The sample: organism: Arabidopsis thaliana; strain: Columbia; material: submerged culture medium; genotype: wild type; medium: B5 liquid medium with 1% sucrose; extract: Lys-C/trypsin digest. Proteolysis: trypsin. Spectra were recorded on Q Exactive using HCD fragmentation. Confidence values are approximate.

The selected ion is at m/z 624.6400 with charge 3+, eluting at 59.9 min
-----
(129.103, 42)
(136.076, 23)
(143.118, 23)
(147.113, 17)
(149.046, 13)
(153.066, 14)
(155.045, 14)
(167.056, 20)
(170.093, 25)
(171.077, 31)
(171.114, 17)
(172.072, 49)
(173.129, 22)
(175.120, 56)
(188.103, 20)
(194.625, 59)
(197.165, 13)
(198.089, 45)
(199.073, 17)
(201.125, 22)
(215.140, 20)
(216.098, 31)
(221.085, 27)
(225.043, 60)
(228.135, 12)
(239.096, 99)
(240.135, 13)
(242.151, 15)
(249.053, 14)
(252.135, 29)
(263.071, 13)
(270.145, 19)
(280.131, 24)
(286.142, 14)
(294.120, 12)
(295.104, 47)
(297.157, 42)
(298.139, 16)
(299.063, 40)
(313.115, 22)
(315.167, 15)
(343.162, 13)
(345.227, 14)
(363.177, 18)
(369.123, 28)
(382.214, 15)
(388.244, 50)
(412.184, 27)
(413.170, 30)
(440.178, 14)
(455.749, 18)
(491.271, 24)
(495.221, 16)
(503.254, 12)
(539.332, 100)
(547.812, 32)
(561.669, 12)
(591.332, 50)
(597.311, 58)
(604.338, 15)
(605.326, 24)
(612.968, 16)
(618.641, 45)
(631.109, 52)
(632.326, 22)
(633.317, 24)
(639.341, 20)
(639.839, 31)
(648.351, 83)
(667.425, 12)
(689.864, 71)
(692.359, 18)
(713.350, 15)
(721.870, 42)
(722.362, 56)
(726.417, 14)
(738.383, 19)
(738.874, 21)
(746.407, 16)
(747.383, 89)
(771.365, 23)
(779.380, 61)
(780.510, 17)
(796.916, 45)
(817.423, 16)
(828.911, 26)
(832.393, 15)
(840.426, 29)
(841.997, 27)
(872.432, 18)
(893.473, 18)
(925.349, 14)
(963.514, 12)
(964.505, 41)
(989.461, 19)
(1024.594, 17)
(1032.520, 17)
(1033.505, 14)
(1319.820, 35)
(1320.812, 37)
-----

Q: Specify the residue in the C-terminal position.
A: Residue: arginine (R).

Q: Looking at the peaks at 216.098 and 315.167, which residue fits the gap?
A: Between the peaks lies a gap of 99.069, matching valine (V), for which the residue mass is 99.068.

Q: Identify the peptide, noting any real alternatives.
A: QSVDM[Oxidation]NSIAFLFDGRR 99%

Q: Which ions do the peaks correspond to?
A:
y1 175.120
a2 188.103
y3^2 194.625
b2-H2O 198.089
b2-NH3 199.073
b2 216.098
y4^2 252.135
b3-H2O 297.157
b3-NH3 298.139
b3 315.167
y6^2 382.214
y3 388.244
b4-H2O 412.184
b4-NH3 413.170
y7^2 455.749
y8^2 491.271
y9^2 547.812
y10^2 591.332
prec-H2O^3 618.641
y5-H2O 632.326
y5-NH3 633.317
y11-H2O^2 639.341
y11-NH3^2 639.839
y11^2 648.351
y12-CH4SO^2 689.864
y12-NH3^2 713.350
y12^2 721.870
y6-NH3 746.407
y13-CH4SO^2 747.383
y13^2 779.380
y14-CH4SO^2 796.916
y14^2 828.911
y15-CH4SO^2 840.426
y15^2 872.432
y7-NH3 893.473
y8-H2O 963.514
y8-NH3 964.505

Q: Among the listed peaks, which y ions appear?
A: y1, y3, y4, y6, y7, y8, y9, y10, y11, y12, y13, y14 and y15.